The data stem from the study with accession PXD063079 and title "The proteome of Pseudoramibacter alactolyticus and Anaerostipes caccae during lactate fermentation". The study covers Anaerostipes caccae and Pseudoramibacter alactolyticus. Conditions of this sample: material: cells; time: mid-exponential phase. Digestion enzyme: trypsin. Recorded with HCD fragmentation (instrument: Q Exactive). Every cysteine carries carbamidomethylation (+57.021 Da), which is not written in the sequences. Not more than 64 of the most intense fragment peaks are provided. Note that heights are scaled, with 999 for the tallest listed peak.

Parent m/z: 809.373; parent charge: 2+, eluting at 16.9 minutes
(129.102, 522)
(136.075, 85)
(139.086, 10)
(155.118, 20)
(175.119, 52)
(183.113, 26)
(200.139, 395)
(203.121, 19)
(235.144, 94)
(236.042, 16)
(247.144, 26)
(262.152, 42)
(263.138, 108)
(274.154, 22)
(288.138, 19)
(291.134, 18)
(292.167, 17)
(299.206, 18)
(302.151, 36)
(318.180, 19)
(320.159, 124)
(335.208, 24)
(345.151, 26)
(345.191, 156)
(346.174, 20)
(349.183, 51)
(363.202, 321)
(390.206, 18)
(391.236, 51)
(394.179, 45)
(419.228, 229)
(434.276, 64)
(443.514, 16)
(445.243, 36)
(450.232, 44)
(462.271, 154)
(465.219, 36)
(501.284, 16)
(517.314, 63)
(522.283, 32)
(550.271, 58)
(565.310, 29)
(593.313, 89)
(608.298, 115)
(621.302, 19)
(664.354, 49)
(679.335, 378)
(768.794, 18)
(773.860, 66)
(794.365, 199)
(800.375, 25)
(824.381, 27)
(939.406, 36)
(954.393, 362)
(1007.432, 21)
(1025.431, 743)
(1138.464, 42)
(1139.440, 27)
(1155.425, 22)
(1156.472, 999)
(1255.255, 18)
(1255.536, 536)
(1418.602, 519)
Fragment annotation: imm(Y) = 136.075 | y1 = 175.119 | b2-17 = 183.113 | b2 = 200.139 | int. YV-28 = 235.144 | y2 = 262.152 | int. YV = 263.138 | int. KY = 292.167 | int. VMA = 302.151 | a3 = 335.208 | b3-18 = 345.191 | b3-17 = 346.174 | y3 = 349.183 | b3 = 363.202 | int. KYV = 391.236 | int. YVM = 394.179 | a4 = 434.276 | b4-17 = 445.243 | y4 = 450.232 | b4 = 462.271 | int. YVMA = 465.219 | b5 = 593.313 | y6 = 608.298 | b6 = 664.354 | y7 = 679.335 | y14^2 = 773.860 | y8 = 794.365 | prec-18^2 = 800.375 | b7 = 824.381 | b8 = 939.406 | y9 = 954.393 | y10-18 = 1007.432 | y10 = 1025.431 | y11-18 = 1138.464 | y11-17 = 1139.440 | y11 = 1156.472 | y12 = 1255.536 | y13 = 1418.602
Hits: {"AKYVMACDAGTTSSR": "99%"}
Modified residues: only the fixed ones; Chemical formula: C65H108N20O24S2; Calculated monoisotopic mass: 1616.7287 Da; Cleavages seen: 13 of 14; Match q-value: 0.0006; Protein: Glycerol kinase (glpK, E6MJW5); Protein's organism: Pseudoramibacter alactolyticus; Neutral mass: 1616.731 Da; Order taken from the database: G10-T11